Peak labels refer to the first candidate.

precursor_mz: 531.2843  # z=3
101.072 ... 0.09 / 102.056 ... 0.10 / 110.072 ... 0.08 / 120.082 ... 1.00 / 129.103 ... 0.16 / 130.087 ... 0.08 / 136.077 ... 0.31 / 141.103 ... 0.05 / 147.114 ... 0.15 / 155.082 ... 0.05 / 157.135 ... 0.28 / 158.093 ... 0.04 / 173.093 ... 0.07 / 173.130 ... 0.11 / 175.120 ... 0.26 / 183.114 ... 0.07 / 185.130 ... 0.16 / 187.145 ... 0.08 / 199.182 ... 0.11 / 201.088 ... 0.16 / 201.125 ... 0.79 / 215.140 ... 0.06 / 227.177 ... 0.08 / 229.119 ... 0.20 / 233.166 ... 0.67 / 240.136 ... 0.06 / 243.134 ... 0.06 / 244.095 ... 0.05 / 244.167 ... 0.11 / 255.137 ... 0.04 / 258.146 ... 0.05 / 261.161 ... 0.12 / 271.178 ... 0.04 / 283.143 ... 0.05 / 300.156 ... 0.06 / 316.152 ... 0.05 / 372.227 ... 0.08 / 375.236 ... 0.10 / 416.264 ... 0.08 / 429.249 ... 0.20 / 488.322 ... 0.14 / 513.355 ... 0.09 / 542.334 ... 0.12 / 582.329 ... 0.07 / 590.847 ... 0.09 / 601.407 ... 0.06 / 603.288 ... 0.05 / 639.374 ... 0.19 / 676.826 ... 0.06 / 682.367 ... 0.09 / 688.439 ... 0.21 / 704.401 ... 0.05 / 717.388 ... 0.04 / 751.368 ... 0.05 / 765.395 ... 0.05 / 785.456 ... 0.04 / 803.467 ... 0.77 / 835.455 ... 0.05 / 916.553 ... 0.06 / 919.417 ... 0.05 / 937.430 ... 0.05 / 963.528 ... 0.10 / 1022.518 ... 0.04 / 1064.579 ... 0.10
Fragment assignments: none
Possible identities: no peptide assigned
Observed mass: 1590.831 Da

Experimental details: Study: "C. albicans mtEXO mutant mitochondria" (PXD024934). Sample from Candida albicans. Sample details: material: isolated mitochondria; extract: FASP trypsin digest. Protease for the digest: trypsin. Instrument: LTQ Orbitrap Elite, HCD.